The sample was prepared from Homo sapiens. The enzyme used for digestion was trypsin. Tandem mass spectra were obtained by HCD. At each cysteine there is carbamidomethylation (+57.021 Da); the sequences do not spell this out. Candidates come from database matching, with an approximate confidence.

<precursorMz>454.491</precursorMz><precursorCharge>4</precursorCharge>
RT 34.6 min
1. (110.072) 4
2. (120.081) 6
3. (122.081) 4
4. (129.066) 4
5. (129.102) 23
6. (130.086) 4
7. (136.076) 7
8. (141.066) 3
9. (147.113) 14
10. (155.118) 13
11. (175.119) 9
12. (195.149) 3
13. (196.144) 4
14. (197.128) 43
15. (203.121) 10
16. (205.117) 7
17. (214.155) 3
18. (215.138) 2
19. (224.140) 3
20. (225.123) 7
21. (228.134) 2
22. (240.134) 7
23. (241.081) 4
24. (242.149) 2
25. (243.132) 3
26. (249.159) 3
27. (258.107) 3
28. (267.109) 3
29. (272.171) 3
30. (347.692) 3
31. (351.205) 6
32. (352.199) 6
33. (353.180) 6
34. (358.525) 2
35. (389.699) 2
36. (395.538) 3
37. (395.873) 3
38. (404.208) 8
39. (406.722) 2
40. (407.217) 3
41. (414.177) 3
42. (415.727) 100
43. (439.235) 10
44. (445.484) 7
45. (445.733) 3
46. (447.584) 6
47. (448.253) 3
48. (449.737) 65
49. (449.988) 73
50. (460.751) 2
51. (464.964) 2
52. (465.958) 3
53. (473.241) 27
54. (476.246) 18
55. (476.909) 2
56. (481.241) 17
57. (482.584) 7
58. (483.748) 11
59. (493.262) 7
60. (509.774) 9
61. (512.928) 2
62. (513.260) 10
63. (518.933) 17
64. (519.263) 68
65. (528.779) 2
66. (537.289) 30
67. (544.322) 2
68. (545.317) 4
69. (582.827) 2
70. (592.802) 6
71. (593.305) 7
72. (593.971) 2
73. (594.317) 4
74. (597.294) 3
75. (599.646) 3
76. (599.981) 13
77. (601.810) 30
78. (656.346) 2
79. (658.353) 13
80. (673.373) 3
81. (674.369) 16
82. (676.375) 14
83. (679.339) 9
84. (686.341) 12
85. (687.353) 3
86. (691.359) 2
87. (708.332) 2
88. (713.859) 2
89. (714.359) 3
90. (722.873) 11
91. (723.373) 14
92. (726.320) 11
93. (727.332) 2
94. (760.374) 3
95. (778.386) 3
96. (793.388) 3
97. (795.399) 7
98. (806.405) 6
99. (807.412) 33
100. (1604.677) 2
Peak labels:
  175.119 y1 +R
  351.205 y5(2+)
  415.727 y6(2+) +E
  473.241 y7(2+) +D
  537.289 y8(2+) +K
  358.525 y8(3+)
  601.810 y9(2+) +E
  658.353 y10(2+) +L
  439.235 y10(3+)
  722.873 y11(2+) +E
  242.149 b2 +QL
  406.722 y6-H2O(2+)
  407.217 y6-NH3(2+)
  528.779 y8-NH3(2+)
  592.802 y9-H2O(2+)
  593.305 y9-NH3(2+)
  713.859 y11-H2O(2+)
  714.359 y11-NH3(2+)
  778.386 y12-NH3(2+)
  224.140 b2-H2O
  225.123 b2-NH3
  352.199 b3-H2O
  353.180 b3-NH3
  481.241 b4-H2O
  594.317 b5-H2O
  723.373 b6-H2O
  483.748 b8-H2O(2+)
  214.155 a2
  449.737 parent-H2O(4+)
  449.988 parent-NH3(4+)
  215.138 internal EL-CO
  243.132 internal EL
  258.107 internal QE
Peptide: QLQELEKDEREQLR as its M+1 isotope - good, 90%
Calculated mass: 1812.9330 Da; Explained intensity: 48%; Bond coverage: 9 of 13; Protein: E3 ubiquitin-protein ligase TRIM21 (TRIM21, P19474); Position in protein: 196-209; Protein's organism: Homo sapiens; Order not fixed by the main ion series: Q1-L2, R10-L13